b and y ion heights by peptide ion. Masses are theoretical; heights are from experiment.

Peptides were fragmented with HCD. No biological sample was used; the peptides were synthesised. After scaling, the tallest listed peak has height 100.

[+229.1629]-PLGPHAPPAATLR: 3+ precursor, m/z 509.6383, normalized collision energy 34
175.119 : 7.00 (y1)
314.692 : 27.00 (y6²⁺)
363.219 : 79.98 (y7²⁺)
366.224 : 100.00 (b5²⁺)
389.251 : 1.00 (y3)
401.742 : 23.00 (b6²⁺)
440.307 : 6.00 (b2)
450.269 : 3.00 (b7²⁺)
460.288 : 4.00 (y4)
497.328 : 56.98 (b3)
531.325 : 9.00 (y5)
534.314 : 1.00 (b9²⁺)
594.381 : 15.00 (b4)
620.356 : 1.00 (b11²⁺)
628.378 : 50.00 (y6)
725.430 : 75.00 (y7)
731.440 : 24.00 (b5)
796.468 : 14.00 (y8)
802.477 : 17.00 (b6)
933.526 : 2.00 (y9)

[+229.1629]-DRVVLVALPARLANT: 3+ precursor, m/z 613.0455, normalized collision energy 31
120.066 : 4.00 (y1)
234.108 : 4.00 (y2)
251.153 : 10.00 (b2²⁺)
300.687 : 4.00 (b3²⁺)
345.197 : 4.00 (b1)
350.221 : 10.00 (b4²⁺)
371.714 : 27.00 (y7²⁺)
406.763 : 25.00 (b5²⁺)
428.256 : 4.00 (y8²⁺)
456.297 : 42.99 (b6²⁺)
491.816 : 93.99 (b7²⁺)
548.358 : 100.00 (b8²⁺)
596.884 : 1.00 (b9²⁺)
632.403 : 2.00 (b10²⁺)
645.368 : 3.00 (y6)
699.435 : 1.00 (b4)
742.421 : 52.00 (y7)
802.514 : 2.00 (b13²⁺)
812.519 : 2.00 (b5)
855.505 : 7.00 (y8)
859.536 : 2.00 (b14²⁺)
911.588 : 2.00 (b6)
926.542 : 10.00 (y9)
982.625 : 7.00 (b7)
1025.610 : 4.00 (y10)
1095.709 : 4.00 (b8)
1138.694 : 1.00 (y11)

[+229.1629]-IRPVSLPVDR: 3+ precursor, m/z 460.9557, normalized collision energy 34
175.119 : 83.01 (y1)
243.637 : 18.01 (y4²⁺)
250.181 : 18.99 (b2²⁺)
290.146 : 2.00 (y2)
300.179 : 1.00 (y5²⁺)
343.254 : 3.00 (b1)
348.242 : 3.00 (b4²⁺)
389.214 : 4.00 (y3)
391.758 : 12.00 (b5²⁺)
441.756 : 3.00 (y8²⁺)
448.300 : 39.99 (b6²⁺)
486.267 : 50.00 (y4)
496.826 : 20.00 (b7²⁺)
499.355 : 3.00 (b2)
519.806 : 1.00 (y9²⁺)
546.361 : 20.00 (b8²⁺)
599.351 : 8.00 (y5)
603.874 : 100.00 (b9²⁺)
686.383 : 16.00 (y6)
782.509 : 2.00 (b5)
785.452 : 2.00 (y7)
882.504 : 9.00 (y8)
895.593 : 4.00 (b6)

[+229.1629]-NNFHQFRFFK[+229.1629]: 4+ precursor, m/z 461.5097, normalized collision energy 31
344.213 : 10.00 (b1)
371.695 : 8.00 (b4²⁺)
376.276 : 18.01 (y1)
391.875 : 4.00 (b7³⁺)
413.571 : 18.01 (y7³⁺)
413.760 : 3.00 (y4²⁺)
435.725 : 8.00 (b5²⁺)
458.256 : 56.01 (b2)
462.594 : 3.00 (y8³⁺)
487.295 : 31.01 (y5²⁺)
489.921 : 1.00 (b9³⁺)
509.259 : 2.00 (b6²⁺)
523.344 : 9.00 (y2)
551.324 : 100.00 (y6²⁺)
587.309 : 2.00 (b7²⁺)
605.324 : 39.99 (b3)
619.853 : 54.00 (y7²⁺)
670.413 : 7.00 (y3)
693.388 : 3.00 (y8²⁺)
742.383 : 5.00 (b4)
750.409 : 2.00 (y9²⁺)

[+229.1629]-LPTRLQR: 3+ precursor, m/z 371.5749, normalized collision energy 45
175.119 : 79.98 (y1)
286.685 : 2.00 (y4²⁺)
303.178 : 18.99 (y2)
337.209 : 2.00 (y5²⁺)
343.254 : 100.00 (b1)
349.232 : 5.00 (b4²⁺)
385.735 : 7.00 (y6²⁺)
416.262 : 23.00 (y3)
440.307 : 6.00 (b2)
541.355 : 5.00 (b3)

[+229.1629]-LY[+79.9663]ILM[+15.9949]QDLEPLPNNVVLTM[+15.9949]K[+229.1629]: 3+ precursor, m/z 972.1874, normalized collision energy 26
343.254 : 4.00 (b1)
376.276 : 12.00 (y1)
523.311 : 10.00 (y2)
624.359 : 23.00 (y3)
630.863 : 100.00 (y9²⁺)
687.405 : 5.00 (y10²⁺)
699.368 : 9.00 (b3)
735.931 : 91.02 (y11²⁺)
737.443 : 28.00 (y4)
800.453 : 7.00 (y12²⁺)
812.452 : 27.00 (b4)
836.511 : 39.99 (y5)
935.580 : 8.00 (y6)
959.487 : 25.00 (b5)
1049.623 : 5.00 (y7)
1087.546 : 9.00 (b6)
1163.666 : 3.00 (y8)
1202.573 : 17.00 (b7)
1260.718 : 48.00 (y9)
1315.657 : 16.00 (b8)
1444.700 : 68.02 (b9)
1470.855 : 33.01 (y11)
1654.836 : 25.00 (b11)

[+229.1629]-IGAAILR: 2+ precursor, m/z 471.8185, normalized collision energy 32
175.119 : 15.00 (y1)
343.254 : 3.00 (b1)
471.313 : 15.00 (b3)
472.324 : 100.00 (y4)
542.350 : 14.00 (b4)
543.361 : 3.00 (y5)
600.383 : 9.00 (y6)
655.434 : 17.00 (b5)
768.518 : 7.00 (b6)

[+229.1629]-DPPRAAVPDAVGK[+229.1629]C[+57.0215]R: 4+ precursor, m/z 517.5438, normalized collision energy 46
175.119 : 10.00 (y1)
335.150 : 2.00 (y2)
345.197 : 100.00 (b1)
348.206 : 4.00 (b4²⁺)
375.218 : 7.00 (y4²⁺)
383.724 : 1.00 (b5²⁺)
419.243 : 4.00 (b6²⁺)
424.752 : 3.00 (y5²⁺)
442.250 : 9.00 (b2)
460.271 : 43.99 (y6²⁺)
468.777 : 8.00 (b7²⁺)
510.291 : 2.00 (y12³⁺)
517.303 : 1.00 (b8²⁺)
517.784 : 5.00 (y7²⁺)
542.642 : 3.00 (y13³⁺)
566.311 : 16.00 (y8²⁺)
574.817 : 23.00 (b9²⁺)
574.993 : 18.99 (y14³⁺)
610.335 : 3.00 (b10²⁺)
615.845 : 2.00 (y9²⁺)
651.364 : 2.00 (y10²⁺)
686.882 : 4.00 (y11²⁺)
749.429 : 8.00 (y4)
848.497 : 1.00 (y5)
919.534 : 3.00 (y6)
1131.614 : 4.00 (y8)